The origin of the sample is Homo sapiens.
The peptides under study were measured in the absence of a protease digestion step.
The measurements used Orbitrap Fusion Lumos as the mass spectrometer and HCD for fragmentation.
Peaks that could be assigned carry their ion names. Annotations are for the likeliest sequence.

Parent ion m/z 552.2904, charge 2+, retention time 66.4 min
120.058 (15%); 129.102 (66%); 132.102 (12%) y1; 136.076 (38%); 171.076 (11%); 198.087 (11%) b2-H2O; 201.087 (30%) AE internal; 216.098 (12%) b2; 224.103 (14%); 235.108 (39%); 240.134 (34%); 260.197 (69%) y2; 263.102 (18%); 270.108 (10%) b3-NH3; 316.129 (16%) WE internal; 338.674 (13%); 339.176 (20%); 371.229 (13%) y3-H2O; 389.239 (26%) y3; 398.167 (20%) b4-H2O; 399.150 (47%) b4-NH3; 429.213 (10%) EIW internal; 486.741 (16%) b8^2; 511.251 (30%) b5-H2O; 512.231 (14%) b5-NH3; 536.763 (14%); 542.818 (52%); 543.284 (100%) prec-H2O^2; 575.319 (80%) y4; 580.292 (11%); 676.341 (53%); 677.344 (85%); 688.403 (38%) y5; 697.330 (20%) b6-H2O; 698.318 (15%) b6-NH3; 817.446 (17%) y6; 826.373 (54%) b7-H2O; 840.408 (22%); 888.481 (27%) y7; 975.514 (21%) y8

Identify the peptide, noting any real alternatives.
1. QSAEIWEKL, 99%

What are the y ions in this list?
y1, y2, y3, y4, y5, y6, y7 and y8.